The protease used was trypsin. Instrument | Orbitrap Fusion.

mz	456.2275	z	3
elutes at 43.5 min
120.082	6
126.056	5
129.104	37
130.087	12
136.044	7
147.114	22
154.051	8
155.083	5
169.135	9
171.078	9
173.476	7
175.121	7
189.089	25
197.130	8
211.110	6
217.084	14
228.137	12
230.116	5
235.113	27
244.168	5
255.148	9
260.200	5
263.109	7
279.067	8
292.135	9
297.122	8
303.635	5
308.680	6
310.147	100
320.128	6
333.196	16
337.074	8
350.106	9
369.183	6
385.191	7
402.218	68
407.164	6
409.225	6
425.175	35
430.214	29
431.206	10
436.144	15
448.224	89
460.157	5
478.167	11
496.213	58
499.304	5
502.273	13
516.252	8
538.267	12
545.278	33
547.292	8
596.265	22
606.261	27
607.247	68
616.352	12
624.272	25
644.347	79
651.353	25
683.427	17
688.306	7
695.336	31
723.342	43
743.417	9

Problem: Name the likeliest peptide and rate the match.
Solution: KFGDPVVQADM(+31.99)K
Est. probability: 90%
Alternative assignments: nothing close

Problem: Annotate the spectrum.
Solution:
310.147: y2
448.224: b4
644.347: b6
607.247: y5-NH3
496.213: y4
723.342: y6
129.104: y1-H2O
425.175: y3
545.278: b5
430.214: b4-H2O
606.261: y5-H2O
624.272: y5
147.114: y1
333.196: b3
228.137: VQ internal
616.352: a6
130.087: y1-NH3
478.167: QADM(+31.99) internal
169.135: PV-CO internal
350.106: ADM(+31.99) internal
743.417: b7
292.135: y2-H2O
279.067: DM(+31.99) internal
197.130: PV internal
369.183: GDPV internal
320.128: FGD internal
407.164: y3-H2O
120.082: immonium F
303.635: y5-H2O²⁺

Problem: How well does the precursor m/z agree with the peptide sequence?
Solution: Theoretical m/z = 456.2272, thus error = +0.6 ppm.

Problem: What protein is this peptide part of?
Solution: Heat shock 70 kDa protein 1B (HSPA1B, Q6S4N2), residues 77 to 88 (other genes whose proteins hold it: 9).

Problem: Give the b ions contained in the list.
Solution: b3, b4, b5, b6 and b7.

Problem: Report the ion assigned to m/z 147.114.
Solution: Ion: y1. m/z: 147.114. Corresponds to the last residue (K), charge 1+.